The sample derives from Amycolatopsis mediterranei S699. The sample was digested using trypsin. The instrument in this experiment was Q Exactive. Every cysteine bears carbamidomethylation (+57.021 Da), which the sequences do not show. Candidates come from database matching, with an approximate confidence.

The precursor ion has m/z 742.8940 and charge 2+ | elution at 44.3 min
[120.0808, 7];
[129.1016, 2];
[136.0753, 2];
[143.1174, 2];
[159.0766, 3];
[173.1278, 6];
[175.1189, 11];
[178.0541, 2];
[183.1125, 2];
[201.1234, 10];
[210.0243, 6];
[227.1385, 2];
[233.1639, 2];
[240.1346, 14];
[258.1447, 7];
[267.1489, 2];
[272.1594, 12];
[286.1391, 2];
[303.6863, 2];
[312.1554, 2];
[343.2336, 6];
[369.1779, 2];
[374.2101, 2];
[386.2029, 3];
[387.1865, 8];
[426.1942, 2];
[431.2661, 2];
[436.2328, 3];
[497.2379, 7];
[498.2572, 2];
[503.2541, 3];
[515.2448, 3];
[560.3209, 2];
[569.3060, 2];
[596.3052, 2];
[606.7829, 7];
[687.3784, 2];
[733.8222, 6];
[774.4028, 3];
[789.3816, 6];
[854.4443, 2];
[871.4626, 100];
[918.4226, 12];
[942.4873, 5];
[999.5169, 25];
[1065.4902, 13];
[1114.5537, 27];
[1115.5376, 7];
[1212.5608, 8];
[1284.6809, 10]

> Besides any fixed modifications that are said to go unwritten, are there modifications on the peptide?
No reportable modification.

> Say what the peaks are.
ion	m/z
y1 +R	175.12
y3 +QA	374.21
y4 +E	503.25
y6 +AL	687.38
y7 +S	774.40
y8 +P	871.46
y8^2	436.23
y9 +A	942.49
y10 +G	999.52
y11 +D	1114.55
b2 +VT	201.12
b3 +G	258.14
y8-NH3	854.44
b2-H2O	183.11
b3-H2O	240.13
b7-H2O	596.31
a2	173.13
int TG	159.08
int TGL	272.16
int GLD	286.14
int TGLD	387.19
int PSALE	498.26

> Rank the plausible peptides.
- VTGLDGAPSALEQAR	0.90

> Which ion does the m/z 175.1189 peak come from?
Peak m/z 175.1189 -> y1: the last residue (R), charge 1+.

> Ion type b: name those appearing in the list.
b2 and b3.

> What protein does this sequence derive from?
Transferase (RAM_12705, A0A9R0NUU3), residues 67 to 81.

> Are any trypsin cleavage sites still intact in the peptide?
No missed sites.